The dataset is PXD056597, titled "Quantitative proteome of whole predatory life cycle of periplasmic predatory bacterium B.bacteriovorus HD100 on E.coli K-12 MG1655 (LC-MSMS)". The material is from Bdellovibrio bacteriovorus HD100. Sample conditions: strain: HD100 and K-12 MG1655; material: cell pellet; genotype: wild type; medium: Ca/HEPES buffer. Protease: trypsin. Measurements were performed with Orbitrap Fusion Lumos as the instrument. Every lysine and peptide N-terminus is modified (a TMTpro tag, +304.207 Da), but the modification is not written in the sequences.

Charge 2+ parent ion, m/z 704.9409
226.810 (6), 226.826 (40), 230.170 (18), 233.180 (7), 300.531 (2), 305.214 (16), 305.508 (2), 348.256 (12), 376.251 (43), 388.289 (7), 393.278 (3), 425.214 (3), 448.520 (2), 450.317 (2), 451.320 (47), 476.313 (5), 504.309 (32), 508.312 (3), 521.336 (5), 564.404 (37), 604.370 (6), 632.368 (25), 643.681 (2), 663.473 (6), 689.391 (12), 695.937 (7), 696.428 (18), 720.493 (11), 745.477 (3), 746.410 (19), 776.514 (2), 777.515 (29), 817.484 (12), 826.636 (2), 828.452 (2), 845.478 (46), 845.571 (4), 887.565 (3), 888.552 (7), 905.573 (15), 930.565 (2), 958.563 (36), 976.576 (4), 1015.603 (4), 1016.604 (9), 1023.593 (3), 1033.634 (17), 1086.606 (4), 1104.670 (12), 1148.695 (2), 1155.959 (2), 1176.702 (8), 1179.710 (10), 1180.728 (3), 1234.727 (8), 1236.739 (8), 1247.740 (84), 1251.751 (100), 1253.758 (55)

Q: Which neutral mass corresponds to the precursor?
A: Multiplying (m/z − 1.00728) by 2 gives a neutral mass of 1407.867 Da.

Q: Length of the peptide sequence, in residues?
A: The peptide has 8 residues.

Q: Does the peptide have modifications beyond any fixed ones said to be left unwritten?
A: No, there is none to report.

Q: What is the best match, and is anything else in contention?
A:
#1 AQQGGVLK 99%

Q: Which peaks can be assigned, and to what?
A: 451.320 [y1], 845.478 [b6], 376.251 [b1], 564.404 [y2], 958.563 [b7], 504.309 [b2], 777.515 [y5], 632.368 [b3], 746.410 [b5], 696.428 [parent-NH3²⁺], 1033.634 [y7], 305.214 [tag ion], 905.573 [y6], 348.256 [a1], 689.391 [b4], 817.484 [a6], 720.493 [y4], 1016.604 [y7-NH3], 888.552 [y6-NH3], 695.937 [parent-H2O²⁺], 604.370 [a3], 663.473 [y3], 476.313 [a2], 930.565 [a7], 828.452 [b6-NH3]

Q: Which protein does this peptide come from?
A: 3,4-dihydroxy-2-butanone 4-phosphate synthase (ribA, Q6MIV8), residues 134 to 141.

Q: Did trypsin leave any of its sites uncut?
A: It has none.

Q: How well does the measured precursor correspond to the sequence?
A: Calculated m/z 704.9420 implies an error of -1.6 ppm.